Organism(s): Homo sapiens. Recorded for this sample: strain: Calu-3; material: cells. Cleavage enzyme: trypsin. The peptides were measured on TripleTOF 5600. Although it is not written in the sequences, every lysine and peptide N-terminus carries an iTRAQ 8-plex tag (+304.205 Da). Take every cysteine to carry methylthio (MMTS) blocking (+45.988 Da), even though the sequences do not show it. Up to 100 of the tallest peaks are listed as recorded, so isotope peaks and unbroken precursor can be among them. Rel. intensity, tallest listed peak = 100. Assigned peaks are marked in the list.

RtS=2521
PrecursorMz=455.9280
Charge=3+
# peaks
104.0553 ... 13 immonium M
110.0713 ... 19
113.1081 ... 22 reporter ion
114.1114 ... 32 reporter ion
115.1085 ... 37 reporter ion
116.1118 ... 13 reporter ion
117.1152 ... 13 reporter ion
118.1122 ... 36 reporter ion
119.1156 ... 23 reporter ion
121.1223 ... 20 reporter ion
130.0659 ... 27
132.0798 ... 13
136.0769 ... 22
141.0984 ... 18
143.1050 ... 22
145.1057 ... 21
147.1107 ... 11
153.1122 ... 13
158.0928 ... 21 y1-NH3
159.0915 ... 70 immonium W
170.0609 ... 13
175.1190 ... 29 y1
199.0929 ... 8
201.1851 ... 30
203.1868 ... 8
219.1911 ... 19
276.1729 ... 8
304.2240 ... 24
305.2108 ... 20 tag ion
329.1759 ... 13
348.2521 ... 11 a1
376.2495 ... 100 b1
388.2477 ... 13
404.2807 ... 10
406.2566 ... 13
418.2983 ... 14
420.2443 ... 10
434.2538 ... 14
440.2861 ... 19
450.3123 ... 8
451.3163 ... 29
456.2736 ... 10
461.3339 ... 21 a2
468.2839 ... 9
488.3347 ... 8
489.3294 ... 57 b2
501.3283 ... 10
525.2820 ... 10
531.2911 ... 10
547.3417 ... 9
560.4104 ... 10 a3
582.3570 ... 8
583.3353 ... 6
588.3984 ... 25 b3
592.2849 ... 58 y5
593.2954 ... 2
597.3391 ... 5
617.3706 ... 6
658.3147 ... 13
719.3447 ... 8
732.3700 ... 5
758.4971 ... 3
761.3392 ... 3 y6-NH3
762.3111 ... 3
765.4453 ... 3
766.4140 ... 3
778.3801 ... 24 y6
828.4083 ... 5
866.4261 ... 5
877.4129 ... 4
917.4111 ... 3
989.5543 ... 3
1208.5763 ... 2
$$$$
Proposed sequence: AIVWGMQTR
Match confidence: 90%
Theoretical neutral mass: 1364.7541 Da
Share of listed intensity explained: 54%
Cleavages seen: 5 of 8
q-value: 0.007
Organism: Homo sapiens
Stretches of unproven order: G5-T8